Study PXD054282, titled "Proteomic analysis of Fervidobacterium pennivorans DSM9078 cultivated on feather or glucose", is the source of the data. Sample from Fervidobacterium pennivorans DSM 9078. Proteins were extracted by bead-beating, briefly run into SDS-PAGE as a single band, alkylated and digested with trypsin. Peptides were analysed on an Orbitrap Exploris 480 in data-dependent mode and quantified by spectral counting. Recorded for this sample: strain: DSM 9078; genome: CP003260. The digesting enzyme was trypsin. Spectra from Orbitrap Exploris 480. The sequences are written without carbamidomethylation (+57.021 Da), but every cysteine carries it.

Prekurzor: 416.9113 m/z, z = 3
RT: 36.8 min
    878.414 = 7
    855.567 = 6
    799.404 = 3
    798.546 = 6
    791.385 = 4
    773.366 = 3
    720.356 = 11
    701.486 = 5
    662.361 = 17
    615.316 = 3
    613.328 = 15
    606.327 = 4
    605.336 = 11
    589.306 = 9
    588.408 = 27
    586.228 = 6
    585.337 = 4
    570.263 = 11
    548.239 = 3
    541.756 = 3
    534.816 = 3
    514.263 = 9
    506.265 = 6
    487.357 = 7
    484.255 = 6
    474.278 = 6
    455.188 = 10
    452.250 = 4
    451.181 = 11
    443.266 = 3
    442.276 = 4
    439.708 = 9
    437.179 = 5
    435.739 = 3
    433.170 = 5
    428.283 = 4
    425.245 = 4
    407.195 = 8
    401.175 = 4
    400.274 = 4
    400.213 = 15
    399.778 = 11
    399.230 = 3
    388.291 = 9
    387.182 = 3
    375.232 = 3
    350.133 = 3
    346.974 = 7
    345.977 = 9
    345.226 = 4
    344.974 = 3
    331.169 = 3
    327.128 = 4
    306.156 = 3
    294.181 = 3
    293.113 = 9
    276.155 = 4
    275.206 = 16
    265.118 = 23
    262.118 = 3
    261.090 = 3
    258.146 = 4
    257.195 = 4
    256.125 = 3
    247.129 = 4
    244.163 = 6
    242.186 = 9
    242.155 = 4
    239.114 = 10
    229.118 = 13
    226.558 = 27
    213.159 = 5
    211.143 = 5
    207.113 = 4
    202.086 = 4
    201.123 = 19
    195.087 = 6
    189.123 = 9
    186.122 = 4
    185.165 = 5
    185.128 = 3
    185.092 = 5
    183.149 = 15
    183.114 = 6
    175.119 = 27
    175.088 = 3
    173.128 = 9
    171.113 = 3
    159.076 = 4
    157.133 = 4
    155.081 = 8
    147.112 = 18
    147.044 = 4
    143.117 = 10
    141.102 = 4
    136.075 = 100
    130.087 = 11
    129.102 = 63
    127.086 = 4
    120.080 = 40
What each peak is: 147.11 = y1 +K, 275.21 = y2 +K, 388.29 = y3 +I, 487.36 = y4 +V, 588.41 = y5 +T, 701.49 = y6 +I, 798.55 = y7 +P, 399.78 = y7++, 855.57 = y8 +G, 428.28 = y8++, 293.11 = b2 +YE, 451.18 = b4 +TG, 548.24 = b5 +P, 129.10 = y1-H2O, 130.09 = y1-NH3, 257.20 = y2-H2O, 534.82 = y10-NH3++, 433.17 = b4-H2O, 265.12 = a2, 136.08 = imm Y
Likeliest peptide: YETGPITVIKK
Probability: 99%
Calculated monoisotopic mass: 1247.7125 Da; Bond coverage: 9 of 10; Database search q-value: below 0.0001; Protein: Transcriptional repressor NrdR (nrdR, H9UDE9); Observed mass: 1247.712 Da; Residues whose order the peaks leave open: Y1-E2